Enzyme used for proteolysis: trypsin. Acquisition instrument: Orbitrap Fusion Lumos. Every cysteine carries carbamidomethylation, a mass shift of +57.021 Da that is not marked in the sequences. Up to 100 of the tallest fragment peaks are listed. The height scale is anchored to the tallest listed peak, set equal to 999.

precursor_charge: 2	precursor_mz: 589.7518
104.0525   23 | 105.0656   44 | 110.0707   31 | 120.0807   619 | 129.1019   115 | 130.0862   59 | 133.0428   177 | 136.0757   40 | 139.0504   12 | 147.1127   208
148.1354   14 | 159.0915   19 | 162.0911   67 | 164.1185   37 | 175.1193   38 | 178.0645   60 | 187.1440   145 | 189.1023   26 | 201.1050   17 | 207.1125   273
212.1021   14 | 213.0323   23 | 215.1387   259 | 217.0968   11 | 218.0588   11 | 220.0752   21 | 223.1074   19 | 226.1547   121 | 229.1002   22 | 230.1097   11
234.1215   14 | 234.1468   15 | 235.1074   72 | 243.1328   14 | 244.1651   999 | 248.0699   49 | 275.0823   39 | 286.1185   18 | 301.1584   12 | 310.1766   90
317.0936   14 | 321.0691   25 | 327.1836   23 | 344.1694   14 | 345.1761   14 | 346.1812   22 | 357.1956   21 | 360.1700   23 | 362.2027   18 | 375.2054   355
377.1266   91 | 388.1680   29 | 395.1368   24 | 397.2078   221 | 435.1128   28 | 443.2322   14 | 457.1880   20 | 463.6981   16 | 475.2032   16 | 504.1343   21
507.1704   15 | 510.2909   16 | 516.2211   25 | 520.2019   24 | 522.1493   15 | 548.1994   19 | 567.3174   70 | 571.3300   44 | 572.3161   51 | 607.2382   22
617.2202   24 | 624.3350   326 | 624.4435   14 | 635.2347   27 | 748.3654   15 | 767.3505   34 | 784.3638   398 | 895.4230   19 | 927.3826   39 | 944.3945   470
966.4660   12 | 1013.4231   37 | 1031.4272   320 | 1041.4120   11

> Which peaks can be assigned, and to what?
y(1) 147.1127; y(2) 310.1766; y(3) 397.2078; y(4) 510.2909; y(5) 567.3174; y(6) 624.3350; y(7) 784.3638; y(8) 944.3945; y(9) 1031.4272; y(9) 2+ 516.2211; b(2) 235.1074; b(3) 395.1368; y(1)-H2O 129.1019; y(1)-NH3 130.0862; y(8)-H2O 2+ 463.6981; y(9)-H2O 1013.4231; b(2)-H2O 217.0968; b(3)-H2O 377.1266; a(2) 207.1125; int. CG 218.0588; int. SC-CO 220.0752; int. SC 248.0699; int. CGG 275.0823; int. CC 321.0691; int. CCGG 435.1128; imm(F) 120.0807; imm(C(cam)) 133.0428; imm(Y) 136.0757

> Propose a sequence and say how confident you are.
FSCCGGISYK
Certainty: 99%